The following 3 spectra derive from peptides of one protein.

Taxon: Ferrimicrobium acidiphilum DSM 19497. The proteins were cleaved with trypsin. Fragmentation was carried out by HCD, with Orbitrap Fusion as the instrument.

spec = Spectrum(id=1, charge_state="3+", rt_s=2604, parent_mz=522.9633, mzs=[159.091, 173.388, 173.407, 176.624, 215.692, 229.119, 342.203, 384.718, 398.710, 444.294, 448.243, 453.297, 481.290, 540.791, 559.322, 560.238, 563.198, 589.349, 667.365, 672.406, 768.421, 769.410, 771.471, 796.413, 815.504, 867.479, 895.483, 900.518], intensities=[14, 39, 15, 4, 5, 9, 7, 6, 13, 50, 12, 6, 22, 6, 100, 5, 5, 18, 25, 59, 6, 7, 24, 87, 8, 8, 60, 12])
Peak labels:
444.29,y4
559.32,y5 +D
672.41,y6 +L
771.47,y7 +V
900.52,y8 +E
481.29,b4
667.37,b5 +W
796.41,b6 +E
398.71,b6++
895.48,b7 +V
448.24,b7++
453.30,a4
768.42,a6
229.12,EV internal
342.20,EVL internal
159.09,W immonium
Hits: {"RPQVWEVLDGVIR": 0.99}

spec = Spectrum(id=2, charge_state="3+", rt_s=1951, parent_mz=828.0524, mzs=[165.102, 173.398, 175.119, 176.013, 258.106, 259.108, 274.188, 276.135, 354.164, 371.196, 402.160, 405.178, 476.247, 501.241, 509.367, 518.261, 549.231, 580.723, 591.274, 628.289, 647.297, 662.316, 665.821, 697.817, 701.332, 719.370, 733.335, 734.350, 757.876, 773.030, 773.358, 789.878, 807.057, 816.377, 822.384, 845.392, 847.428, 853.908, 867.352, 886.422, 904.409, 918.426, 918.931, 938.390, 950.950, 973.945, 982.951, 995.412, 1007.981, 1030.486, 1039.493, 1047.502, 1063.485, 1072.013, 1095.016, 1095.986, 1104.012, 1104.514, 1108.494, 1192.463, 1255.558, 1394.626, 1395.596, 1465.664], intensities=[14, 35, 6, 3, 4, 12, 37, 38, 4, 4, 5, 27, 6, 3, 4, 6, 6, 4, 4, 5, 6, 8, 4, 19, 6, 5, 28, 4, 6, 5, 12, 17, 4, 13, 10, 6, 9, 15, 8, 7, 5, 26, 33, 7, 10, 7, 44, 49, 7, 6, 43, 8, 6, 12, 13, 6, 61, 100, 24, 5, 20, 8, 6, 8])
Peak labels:
175.12,y1 +R
274.19,y2 +V
476.25,y4 +SD
591.27,y5 +D
719.37,y6 +K
847.43,y8 +GA
1047.50,y10 +AE
1394.63,y13 +AM[Oxidation]E
697.82,y13++
1465.66,y14 +A
733.34,y14++
789.88,y15++ +L
853.91,y16++ +Q
918.43,y17++ +E
982.95,y18++ +E
1039.49,y19++ +L
1104.01,y20++ +E
276.14,b2 +FQ
405.18,b3 +E
518.26,b4 +L
904.41,b7 +EEQ
1030.49,y10-NH3
665.82,y13-CH4SO++
701.33,y14-CH4SO++
757.88,y15-CH4SO++
845.39,y16-NH3++
950.95,y18-CH4SO++
973.95,y18-H2O++
1072.01,y20-CH4SO++
1095.02,y20-H2O++
259.11,b2-NH3
501.24,b4-NH3
1095.99,b20-H2O++
822.38,p-NH3+++
371.20,QEL internal
918.93,y17++ M+1
1104.51,y20++ M+1
Hits: {"FQELEEQLAAM[Oxidation]EAEGAKDSDVR": 0.99}

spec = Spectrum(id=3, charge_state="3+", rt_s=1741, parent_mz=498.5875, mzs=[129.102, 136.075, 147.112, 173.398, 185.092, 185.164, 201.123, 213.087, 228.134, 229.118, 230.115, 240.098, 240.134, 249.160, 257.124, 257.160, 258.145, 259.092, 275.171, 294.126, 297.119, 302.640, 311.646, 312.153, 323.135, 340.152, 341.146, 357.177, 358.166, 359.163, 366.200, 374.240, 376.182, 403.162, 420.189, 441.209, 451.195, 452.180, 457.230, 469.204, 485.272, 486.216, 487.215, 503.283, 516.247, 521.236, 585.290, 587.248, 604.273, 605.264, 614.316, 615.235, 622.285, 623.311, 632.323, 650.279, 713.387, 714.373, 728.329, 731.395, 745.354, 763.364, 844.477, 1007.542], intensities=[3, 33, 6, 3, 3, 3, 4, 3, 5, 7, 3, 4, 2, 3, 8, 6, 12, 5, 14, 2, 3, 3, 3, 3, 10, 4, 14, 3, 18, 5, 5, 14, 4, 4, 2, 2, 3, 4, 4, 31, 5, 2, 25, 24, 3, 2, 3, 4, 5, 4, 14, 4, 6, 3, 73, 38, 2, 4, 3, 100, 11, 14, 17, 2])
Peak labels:
147.11,y1 +K
275.17,y2 +Q
374.24,y3 +V
503.28,y4 +E
632.32,y5 +E
731.40,y6 +V
366.20,y6++
844.48,y7 +L
1007.54,y8 +Y
487.22,b4
650.28,b5 +Y
763.36,b6 +L
129.10,y1-H2O
257.16,y2-H2O
258.15,y2-NH3
485.27,y4-H2O
614.32,y5-H2O
713.39,y6-H2O
714.37,y6-NH3
213.09,b2-H2O
341.15,b3-H2O
469.20,b4-H2O
745.35,b6-H2O
622.29,a5
201.12,VE-CO internal
228.13,VQ internal
229.12,VE internal
230.12,TQ internal
257.12,QQ internal
259.09,EE internal
357.18,EVQ internal
420.19,QQY internal
457.23,VEEV internal
486.22,EEVQ internal
521.24,TQQY internal
136.08,Y immonium
Hits: {"ETQQYLVEEVQK": 0.99}

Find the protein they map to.
DNA-directed RNA polymerase subunit beta' (rpoC, A0A0D8FX28).

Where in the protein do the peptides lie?
FQELEEQLAAMEAEGAKDSDVR (181-202), RPQVWEVLDGVIR (499-511), ETQQYLVEEVQK (1110-1121).

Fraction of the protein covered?
47 of 1281 residues covered (4%).